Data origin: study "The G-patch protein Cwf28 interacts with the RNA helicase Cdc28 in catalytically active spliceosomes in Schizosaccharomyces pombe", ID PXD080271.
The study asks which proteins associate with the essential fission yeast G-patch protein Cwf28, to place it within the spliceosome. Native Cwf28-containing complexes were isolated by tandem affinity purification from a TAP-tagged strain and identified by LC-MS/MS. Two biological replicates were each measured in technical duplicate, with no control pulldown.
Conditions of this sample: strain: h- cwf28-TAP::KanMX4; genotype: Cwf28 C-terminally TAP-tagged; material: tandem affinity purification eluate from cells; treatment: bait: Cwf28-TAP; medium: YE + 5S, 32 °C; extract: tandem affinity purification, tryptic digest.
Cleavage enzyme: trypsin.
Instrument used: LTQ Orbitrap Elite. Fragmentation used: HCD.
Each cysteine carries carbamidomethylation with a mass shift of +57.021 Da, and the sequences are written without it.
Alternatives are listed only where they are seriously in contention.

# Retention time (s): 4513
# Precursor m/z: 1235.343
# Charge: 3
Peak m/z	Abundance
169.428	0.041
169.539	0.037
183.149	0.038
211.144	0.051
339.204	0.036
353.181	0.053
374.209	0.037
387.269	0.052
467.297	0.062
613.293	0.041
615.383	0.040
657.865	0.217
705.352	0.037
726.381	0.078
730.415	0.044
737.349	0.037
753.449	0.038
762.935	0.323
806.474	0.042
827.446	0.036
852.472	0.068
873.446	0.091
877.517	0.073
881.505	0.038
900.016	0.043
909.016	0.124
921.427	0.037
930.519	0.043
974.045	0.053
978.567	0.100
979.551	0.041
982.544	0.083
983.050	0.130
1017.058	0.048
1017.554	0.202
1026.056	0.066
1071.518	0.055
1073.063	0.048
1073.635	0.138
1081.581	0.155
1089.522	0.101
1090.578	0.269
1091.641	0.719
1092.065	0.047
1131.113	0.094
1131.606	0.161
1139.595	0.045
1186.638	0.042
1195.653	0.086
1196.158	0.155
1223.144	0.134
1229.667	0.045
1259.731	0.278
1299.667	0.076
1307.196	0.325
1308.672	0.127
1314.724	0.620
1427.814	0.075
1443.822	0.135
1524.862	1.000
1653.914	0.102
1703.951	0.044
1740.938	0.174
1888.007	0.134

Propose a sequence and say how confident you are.
PIQKPIEATIPAPSPYLFSEPLPSISSLDLDVLR (high)

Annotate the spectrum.
387.269 (y3), 615.383 (y5), 730.415 (y6), 930.519 (y8), 1017.554 (y9), 1314.724 (y12), 657.865 (y12^2), 1427.814 (y13), 1524.862 (y14), 762.935 (y14^2), 1653.914 (y15), 827.446 (y15^2), 1740.938 (y16), 1888.007 (y17), 1131.113 (y20^2), 1223.144 (y22^2), 1307.196 (y24^2), 211.144 (b2), 339.204 (b3), 467.297 (b4), 806.474 (b7), 877.517 (b8), 978.567 (b9), 1091.641 (b10), 1259.731 (b12), 1443.822 (b14), 1703.951 (b16), 852.472 (b16^2), 909.016 (b17^2), 982.544 (b18^2), 1026.056 (b19^2), 1090.578 (b20^2), 1195.653 (b22^2), 1073.635 (b10-H2O), 900.016 (b17-H2O^2), 974.045 (b18-NH3^2), 1017.058 (b19-H2O^2), 1081.581 (b20-H2O^2), 1186.638 (b22-H2O^2), 183.149 (a2), 1229.667 (precursor-NH3^3), 353.181 (int PAPS), 374.209 (int PYL), 613.293 (int PAPSPY), 737.349 (int PYLFSE), 983.050 (b18^2 iso1), 1131.606 (y20^2 iso1), 1196.158 (b22^2 iso1)

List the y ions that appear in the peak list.
y3, y5, y6, y8, y9, y12, y13, y14, y15, y16, y17, y20, y22 and y24.

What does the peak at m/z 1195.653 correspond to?
m/z 1195.653 corresponds to b22^2, i.e. the first 22 residues (PIQKPIEATIPAPSPYLFSEPL), charge 2+.